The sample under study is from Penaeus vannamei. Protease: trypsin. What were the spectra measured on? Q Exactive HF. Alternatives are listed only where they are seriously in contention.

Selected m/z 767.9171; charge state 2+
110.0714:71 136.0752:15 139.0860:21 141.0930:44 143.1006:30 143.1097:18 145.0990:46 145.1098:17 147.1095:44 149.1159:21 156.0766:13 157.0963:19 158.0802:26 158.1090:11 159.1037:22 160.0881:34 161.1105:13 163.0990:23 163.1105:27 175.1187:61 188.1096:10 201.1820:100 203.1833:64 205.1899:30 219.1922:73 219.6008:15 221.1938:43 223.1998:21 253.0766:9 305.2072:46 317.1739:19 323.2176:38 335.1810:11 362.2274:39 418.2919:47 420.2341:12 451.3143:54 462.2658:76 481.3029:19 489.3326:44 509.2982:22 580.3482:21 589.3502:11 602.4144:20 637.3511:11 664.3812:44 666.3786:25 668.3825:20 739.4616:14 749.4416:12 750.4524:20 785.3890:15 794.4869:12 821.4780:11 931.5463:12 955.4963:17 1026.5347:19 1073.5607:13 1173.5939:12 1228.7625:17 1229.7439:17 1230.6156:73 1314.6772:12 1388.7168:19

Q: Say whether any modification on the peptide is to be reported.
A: Yes, record an iTRAQ 8-plex tag on the N-terminus.

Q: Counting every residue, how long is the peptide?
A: Peptide length = 12 residues.

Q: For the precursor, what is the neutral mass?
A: Neutral mass = 2 × (m/z − 1.00728) = 1533.820 Da.

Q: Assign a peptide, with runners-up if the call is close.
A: [iTRAQ8plex]-GFAGLAHDSSIR, 99%

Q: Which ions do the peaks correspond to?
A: 110.0714 -> imm(H) | 175.1187 -> y1+ | 362.2274 -> b1+ | 462.2658 -> y4+ | 481.3029 -> a2+ | 509.2982 -> b2+ | 580.3482 -> b3+ | 637.3511 -> b4+ | 750.4524 -> b5+ | 785.3890 -> y7+ | 821.4780 -> b6+ | 955.4963 -> y9+ | 1026.5347 -> y10+ | 1073.5607 -> b8+ | 1173.5939 -> y11+

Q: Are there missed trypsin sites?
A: None.

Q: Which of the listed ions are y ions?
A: y1, y4, y7, y9, y10 and y11.

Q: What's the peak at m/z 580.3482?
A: The signal at m/z 580.3482 is annotated b3+: the first 3 residues (GFA), charge 1+.